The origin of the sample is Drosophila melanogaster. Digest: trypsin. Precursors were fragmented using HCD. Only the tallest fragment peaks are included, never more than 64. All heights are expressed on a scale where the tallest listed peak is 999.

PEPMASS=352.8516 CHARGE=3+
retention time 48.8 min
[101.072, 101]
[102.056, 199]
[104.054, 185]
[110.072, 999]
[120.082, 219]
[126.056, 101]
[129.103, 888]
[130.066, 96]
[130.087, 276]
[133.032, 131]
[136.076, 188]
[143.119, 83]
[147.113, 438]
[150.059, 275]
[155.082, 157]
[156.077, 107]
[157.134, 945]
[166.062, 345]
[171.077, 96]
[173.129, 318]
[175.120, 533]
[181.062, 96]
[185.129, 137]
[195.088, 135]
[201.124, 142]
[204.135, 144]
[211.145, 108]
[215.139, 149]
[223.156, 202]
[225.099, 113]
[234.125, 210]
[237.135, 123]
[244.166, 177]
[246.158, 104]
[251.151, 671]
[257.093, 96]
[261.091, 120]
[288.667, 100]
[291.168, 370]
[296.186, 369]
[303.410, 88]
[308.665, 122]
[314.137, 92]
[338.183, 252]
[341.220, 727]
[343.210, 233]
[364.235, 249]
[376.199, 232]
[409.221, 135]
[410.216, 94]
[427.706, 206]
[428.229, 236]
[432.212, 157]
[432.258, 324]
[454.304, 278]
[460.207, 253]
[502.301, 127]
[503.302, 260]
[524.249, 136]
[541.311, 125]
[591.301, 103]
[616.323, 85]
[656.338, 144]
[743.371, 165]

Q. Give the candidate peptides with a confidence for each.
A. ALESDLHSGK (confidence 0.99)

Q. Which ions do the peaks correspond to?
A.
ion	m/z
imm E	102.056
imm H	110.072
y1-H2O	129.103
y1-NH3	130.087
y1	147.113
a2	157.134
b2	185.129
y2	204.135
y3	291.168
internal LHS	338.183
y4-H2O	410.216
y8-H2O^2+	427.706
y4	428.229
y5	541.311
y6	656.338
y7	743.371

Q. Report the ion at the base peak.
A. That's imm H at m/z 110.072, in other words the immonium ion of histidine.

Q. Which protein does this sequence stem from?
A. LD37516p (Dmel\CG11771, Q9VC06), residues 83 to 92.

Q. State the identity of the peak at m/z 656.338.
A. m/z 656.338, ion y6, the last 6 residues (DLHSGK), charge 1+.